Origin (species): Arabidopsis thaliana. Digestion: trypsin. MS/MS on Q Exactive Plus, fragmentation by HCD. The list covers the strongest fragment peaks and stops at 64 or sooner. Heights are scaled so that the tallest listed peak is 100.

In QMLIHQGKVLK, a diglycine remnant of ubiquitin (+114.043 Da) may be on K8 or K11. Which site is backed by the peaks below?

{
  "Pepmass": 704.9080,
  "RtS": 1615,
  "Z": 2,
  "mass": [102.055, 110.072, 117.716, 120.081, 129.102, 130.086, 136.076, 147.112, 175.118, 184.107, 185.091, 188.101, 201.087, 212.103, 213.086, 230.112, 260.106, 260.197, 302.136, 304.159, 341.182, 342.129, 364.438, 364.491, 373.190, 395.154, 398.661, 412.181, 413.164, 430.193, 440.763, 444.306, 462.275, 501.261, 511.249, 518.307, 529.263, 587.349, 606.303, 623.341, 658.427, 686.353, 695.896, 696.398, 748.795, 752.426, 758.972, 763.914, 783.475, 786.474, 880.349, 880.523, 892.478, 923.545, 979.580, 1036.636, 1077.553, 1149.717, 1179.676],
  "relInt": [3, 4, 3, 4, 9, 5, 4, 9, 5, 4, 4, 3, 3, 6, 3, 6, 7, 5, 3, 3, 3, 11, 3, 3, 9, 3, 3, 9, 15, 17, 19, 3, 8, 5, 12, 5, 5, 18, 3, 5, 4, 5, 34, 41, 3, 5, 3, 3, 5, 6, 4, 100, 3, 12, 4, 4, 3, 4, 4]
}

The ions y1 at 147.112 and y2 at 260.197 fit K8 and not K11. The site is K8, and the peptide is written QMLIHQGK(gg)VLK.

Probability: 99%
Matched peaks:
147.112: y1 +K
260.197: y2 +L
658.427: y5 +GK(gg)V
786.474: y6 +Q
923.545: y7 +H
462.275: y7^2
1036.636: y8 +I
1149.717: y9 +L
260.106: b2 +QM
373.190: b3 +L
623.341: b5 +IH
129.102: y1-H2O
130.086: y1-NH3
606.303: b5-NH3
695.896: p-H2O^2
696.398: p-NH3^2
110.072: Imm-H